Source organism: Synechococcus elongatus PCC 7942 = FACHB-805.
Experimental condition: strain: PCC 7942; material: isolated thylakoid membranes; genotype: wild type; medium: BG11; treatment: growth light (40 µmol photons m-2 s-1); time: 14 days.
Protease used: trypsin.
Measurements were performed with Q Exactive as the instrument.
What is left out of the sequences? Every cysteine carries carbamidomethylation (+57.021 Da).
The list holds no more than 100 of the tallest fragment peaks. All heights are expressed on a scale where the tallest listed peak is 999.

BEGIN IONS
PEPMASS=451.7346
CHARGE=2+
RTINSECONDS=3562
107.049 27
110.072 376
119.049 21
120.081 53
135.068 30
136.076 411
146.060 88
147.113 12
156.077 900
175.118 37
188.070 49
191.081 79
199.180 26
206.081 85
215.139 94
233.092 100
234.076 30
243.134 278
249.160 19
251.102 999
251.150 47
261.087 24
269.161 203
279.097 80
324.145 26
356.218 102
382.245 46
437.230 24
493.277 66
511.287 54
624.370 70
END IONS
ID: DYLELLH - confident
Theoretical neutral mass: 901.4545 Da
Precursor error: +0.1 ppm
Cleavages seen: 5 of 6
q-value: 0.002
Taxon: Synechococcus elongatus
Stretches of unproven order: D1-Y2
Fragment ions: 110.072 = imm(H) | 136.076 = imm(Y) | 156.077 = y_1 | 215.139 = internal LE-CO | 243.134 = internal LE | 251.102 = a_2 | 251.150 = y_2-H2O | 261.087 = b_2-H2O | 269.161 = y_2 | 279.097 = b_2 | 356.218 = internal LEL | 382.245 = y_3 | 493.277 = y_4-H2O | 511.287 = y_4 | 624.370 = y_5